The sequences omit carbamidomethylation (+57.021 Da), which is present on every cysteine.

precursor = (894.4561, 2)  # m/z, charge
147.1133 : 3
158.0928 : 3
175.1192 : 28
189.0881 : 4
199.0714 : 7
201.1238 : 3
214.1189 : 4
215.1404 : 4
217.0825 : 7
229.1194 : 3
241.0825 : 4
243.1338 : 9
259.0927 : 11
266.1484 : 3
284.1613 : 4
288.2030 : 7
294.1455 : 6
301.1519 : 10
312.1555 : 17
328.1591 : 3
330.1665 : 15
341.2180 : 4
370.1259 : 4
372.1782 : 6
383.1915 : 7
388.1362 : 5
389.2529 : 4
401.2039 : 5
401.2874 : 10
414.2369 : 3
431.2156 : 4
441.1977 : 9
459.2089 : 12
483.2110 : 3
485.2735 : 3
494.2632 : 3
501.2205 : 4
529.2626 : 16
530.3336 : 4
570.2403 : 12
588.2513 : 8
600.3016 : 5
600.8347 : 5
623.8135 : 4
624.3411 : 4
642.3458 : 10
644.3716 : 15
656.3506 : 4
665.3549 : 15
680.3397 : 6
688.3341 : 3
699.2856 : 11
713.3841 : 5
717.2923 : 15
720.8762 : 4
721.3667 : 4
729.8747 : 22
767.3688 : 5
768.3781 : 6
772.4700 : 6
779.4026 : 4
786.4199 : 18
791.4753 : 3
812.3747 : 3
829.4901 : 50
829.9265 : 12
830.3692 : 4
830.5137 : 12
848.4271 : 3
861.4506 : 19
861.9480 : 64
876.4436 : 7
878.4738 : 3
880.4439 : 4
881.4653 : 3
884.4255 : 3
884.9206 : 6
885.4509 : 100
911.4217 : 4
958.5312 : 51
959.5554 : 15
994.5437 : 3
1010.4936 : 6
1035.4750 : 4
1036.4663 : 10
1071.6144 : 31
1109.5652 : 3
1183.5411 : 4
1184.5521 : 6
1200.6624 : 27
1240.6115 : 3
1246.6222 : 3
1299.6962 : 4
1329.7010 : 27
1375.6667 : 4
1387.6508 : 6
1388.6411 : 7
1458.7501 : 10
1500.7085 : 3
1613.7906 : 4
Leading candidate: ESLEEEIEGKNEILR, near certain
PTMs: none | Bonds covered: 14 of 14 | Measured neutral mass: 1786.898 Da | Residues the ladder does not order: none
Ion assignments:
y1-NH3: 158.0928
y1: 175.1192
a2: 189.0881
b2-H2O: 199.0714
int(SL): 201.1238
int(LE-CO): 215.1404
b2: 217.0825
int(EE-H2O): 241.0825
int(LE): 243.1338
int(EE): 259.0927
y2: 288.2030
b3-H2O: 312.1555
b3: 330.1665
int(EEE-H2O): 370.1259
int(LEE): 372.1782
int(EEE): 388.1362
y3: 401.2874
a4: 431.2156
b4-H2O: 441.1977
b4: 459.2089
int(KNEI): 485.2735
int(LEEE): 501.2205
y4: 530.3336
b5-H2O: 570.2403
b5: 588.2513
y10++: 600.8347
y5: 644.3716
y11-H2O++: 656.3506
y11++: 665.3549
b6-H2O: 699.2856
b6: 717.2923
y12-H2O++: 720.8762
y12-NH3++: 721.3667
y12++: 729.8747
y6: 772.4700
y13++: 786.4199
b7-H2O: 812.3747
y7: 829.4901
y14++: 829.9265
b7: 830.3692
p-H2O++: 885.4509
y8: 958.5312
y9: 1071.6144
y10: 1200.6624
y11: 1329.7010
y12: 1458.7501
b13: 1500.7085
b14: 1613.7906

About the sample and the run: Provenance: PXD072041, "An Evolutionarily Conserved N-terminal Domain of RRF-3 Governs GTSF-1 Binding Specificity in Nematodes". Species in the dataset: Caenorhabditis briggsae and Pristionchus pacificus. Gravid adult lysate immunoprecipitation; short SDS-PAGE run, in-gel trypsin digestion, StageTip desalting; nano-LC C18 94 min gradient on Q Exactive Plus, top 10 data-dependent acquisition, label-free quantification with MaxQuant. Sample details: material: whole animals (gravid adults); genotype: wild type; treatment: IgG control (rabbit IgG); time: adult; extract: immunoprecipitation. Digestion: trypsin. Note that the data were acquired on Q Exactive Plus with HCD fragmentation.